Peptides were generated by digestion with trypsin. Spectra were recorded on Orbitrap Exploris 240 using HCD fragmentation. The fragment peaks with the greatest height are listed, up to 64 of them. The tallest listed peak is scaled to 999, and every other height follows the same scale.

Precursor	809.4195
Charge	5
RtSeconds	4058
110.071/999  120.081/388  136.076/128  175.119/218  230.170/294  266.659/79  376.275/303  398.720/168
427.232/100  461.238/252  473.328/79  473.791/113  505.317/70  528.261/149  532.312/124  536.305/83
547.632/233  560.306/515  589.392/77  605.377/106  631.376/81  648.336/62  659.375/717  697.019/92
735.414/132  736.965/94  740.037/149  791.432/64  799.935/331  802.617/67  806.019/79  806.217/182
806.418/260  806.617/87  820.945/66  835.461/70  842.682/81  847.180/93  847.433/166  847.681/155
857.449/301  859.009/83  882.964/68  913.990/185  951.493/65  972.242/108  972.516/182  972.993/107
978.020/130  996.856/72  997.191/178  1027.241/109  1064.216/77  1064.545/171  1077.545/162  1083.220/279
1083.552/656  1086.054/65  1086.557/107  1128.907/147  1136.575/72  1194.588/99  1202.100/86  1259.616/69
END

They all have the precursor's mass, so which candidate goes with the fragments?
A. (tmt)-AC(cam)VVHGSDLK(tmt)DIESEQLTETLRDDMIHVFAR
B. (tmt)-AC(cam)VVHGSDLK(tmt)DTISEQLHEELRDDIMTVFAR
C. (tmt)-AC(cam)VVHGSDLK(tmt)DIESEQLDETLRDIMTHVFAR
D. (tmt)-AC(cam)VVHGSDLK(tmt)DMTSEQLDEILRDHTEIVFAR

(D)
Matches (b and y ions) = 17 for A, 15 for B, 16 for C and 26 for D.

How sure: 0.99
Labelled peaks: 110.071 imm(H), 120.081 imm(F), 175.119 y1, 230.170 whole tag, 398.720 b5(2+), 427.232 b6(2+), 461.238 b2, 528.261 b8(2+), 532.312 a3, 547.632 b11(3+), 560.306 b3, 605.377 y5, 631.376 a4, 659.375 b4, 697.019 b15(3+), 735.414 y12(2+), 799.935 y13(2+), 806.019 precursor-NH3(5+), 806.217 precursor-NH3(5+) 13C, 806.418 precursor-NH3(5+) 13C2, 806.617 precursor-NH3(5+) 13C3, 820.945 b11(2+), 835.461 y7, 857.449 y14(2+), 913.990 y15(2+), 972.516 y8, 978.020 y16(2+), 996.856 y23(3+), 997.191 y23(3+) 13C, 1064.216 y25(3+), 1064.545 y25(3+) 13C, 1077.545 y18-NH3(2+), 1083.220 y26(3+), 1083.552 y26(3+) 13C, 1086.054 y18(2+), 1086.557 y18(2+) 13C, 1128.907 y27(3+), 1136.575 y19(2+), 1202.100 y20(2+), 1259.616 y21(2+)